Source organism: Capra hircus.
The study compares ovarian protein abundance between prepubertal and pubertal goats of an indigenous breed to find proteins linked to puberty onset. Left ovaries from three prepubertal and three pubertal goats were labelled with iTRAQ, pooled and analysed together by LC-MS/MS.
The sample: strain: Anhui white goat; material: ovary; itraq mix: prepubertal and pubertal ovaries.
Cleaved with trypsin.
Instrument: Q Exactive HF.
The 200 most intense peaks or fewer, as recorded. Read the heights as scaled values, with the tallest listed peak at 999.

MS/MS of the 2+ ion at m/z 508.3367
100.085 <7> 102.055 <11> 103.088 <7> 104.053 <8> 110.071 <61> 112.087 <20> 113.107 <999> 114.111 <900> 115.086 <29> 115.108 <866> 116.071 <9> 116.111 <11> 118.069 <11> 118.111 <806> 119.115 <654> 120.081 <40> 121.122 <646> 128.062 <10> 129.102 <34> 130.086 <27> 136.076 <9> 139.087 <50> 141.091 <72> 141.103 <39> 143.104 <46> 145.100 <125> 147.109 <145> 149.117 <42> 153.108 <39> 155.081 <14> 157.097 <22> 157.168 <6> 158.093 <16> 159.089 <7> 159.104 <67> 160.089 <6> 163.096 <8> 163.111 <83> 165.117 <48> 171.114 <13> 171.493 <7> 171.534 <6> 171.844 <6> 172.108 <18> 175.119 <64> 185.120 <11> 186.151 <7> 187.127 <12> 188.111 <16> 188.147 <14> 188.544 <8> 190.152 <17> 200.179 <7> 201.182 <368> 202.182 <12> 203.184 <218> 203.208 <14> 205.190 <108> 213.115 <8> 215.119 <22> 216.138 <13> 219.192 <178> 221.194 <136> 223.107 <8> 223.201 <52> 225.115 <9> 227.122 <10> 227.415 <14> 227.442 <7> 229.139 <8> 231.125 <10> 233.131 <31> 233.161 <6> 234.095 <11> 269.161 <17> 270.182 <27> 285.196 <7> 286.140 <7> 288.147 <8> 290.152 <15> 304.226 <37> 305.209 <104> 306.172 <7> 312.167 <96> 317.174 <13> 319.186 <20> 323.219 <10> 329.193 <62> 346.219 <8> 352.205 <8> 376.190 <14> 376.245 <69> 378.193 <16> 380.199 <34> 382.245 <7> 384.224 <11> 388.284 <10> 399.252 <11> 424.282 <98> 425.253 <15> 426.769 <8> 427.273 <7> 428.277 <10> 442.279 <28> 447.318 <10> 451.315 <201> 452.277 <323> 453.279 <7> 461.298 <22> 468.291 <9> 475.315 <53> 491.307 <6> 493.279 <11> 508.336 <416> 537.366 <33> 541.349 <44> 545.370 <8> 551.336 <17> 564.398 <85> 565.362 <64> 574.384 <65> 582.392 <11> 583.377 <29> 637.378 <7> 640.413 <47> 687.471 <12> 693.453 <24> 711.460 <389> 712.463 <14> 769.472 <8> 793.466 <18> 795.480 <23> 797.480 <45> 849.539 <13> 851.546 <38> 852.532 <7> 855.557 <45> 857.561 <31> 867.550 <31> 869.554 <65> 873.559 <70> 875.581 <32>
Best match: [iTRAQ8plex]-AVVLPGR (fairly high, 90%)
Mods: an iTRAQ 8-plex tag on the N-terminus; Formula: C39[13C]7H82N13[15N]O11; Calculated mass: 1014.6493 Da; Mass error: +9.4 ppm; Intensity explained: 52%; Backbone bonds with an ion: 5 of 6; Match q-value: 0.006; Precursor neutral mass: 1014.659 Da
Annotation: 175.12 = y1, 329.19 = y3, 442.28 = y4, 541.35 = y5, 640.41 = y6, 376.25 = b1, 475.32 = b2, 574.38 = b3, 687.47 = b4, 158.09 = y1-NH3, 312.17 = y3-NH3, 425.25 = y4-NH3, 447.32 = a2, 112.09 = R-NH3 immonium, 113.11 = reporter, 114.11 = reporter, 115.11 = reporter, 116.11 = reporter, 118.11 = reporter, 119.12 = reporter, 121.12 = reporter